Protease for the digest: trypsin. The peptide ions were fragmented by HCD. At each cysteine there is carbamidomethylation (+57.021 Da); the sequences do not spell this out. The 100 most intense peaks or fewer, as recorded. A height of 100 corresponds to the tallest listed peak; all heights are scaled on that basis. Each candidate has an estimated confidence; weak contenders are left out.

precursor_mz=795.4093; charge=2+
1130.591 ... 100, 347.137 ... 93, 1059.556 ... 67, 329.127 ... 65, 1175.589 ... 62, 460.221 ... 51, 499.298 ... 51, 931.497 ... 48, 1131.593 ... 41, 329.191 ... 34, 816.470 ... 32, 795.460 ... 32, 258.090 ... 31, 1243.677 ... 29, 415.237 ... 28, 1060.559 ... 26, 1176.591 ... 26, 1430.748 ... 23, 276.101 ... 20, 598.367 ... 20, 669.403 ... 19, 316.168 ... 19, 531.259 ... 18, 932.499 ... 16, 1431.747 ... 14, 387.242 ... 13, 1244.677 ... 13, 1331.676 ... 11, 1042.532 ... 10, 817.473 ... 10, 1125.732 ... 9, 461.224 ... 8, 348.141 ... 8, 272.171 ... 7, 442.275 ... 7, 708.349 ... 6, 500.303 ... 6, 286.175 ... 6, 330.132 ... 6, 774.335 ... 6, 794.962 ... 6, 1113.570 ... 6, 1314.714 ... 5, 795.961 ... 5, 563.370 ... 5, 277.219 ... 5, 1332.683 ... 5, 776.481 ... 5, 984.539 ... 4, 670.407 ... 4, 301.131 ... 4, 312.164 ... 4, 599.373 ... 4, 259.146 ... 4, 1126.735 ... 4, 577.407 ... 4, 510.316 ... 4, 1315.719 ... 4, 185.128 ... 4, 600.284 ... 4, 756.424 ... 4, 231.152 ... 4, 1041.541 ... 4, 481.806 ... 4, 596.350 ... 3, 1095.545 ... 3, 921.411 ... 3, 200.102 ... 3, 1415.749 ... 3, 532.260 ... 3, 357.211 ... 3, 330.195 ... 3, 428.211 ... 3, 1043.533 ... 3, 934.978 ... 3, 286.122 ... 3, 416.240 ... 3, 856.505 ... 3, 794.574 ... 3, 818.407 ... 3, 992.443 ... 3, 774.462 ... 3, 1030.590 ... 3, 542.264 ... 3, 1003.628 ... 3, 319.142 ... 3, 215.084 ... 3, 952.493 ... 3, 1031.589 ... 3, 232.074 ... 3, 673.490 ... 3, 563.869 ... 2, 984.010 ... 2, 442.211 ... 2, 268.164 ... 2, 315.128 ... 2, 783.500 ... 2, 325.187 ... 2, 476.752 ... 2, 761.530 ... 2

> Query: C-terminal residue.
The residue is arginine (R).

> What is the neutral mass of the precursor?
Neutral mass = 2 × (m/z − 1.00728) = 1588.804 Da.

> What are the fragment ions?
ion	m/z
y2 +PR	272.171
y3 +G	329.191
y4 +L	442.275
y5 +G	499.298
y6 +V	598.367
y7 +A	669.403
y8 +F	816.470
y9 +D	931.497
y10 +Q	1059.556
y11 +A	1130.591
y12 +L	1243.677
y13 +A	1314.714
y14 +T	1415.749
b2 +(+43.01)-MT	276.101
b3 +A	347.137
b4 +L	460.221
b5 +A	531.259
b8 +QDF	921.411
b9 +A	992.443
y3-NH3	312.164
y10-H2O	1041.541
y10-NH3	1042.532
y11-NH3	1113.570
b2-H2O	258.090
b3-H2O	329.127
b4-H2O	442.211
a3	319.142
internal AL	185.128
internal AQ	200.102
internal LGP	268.164
internal TAL	286.175
internal AQD	315.128
internal GLGP	325.187
internal TALA	357.211
internal LAQD	428.211
b3-H2O 13C	330.132
y3 13C	330.195
b3 13C	348.141
b4 13C	461.224
y5 13C	500.303
b5 13C	532.260
y6 13C	599.373
y7 13C	670.407
y8 13C	817.473
y9 13C	932.499
y10-NH3 13C	1043.533
y10 13C	1060.559
y11 13C	1131.593
y12 13C	1244.677
y13 13C	1315.719

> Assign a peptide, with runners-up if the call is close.
(+43.01)-MTALAQDFAVGLGPR, 0.99

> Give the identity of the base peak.
Ion: y11. m/z: 1130.591. Corresponds to the last 11 residues (AQDFAVGLGPR), charge 1+.

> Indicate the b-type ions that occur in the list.
b2, b3, b4, b5, b8 and b9.

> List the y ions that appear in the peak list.
y2, y3, y4, y5, y6, y7, y8, y9, y10, y11, y12, y13 and y14.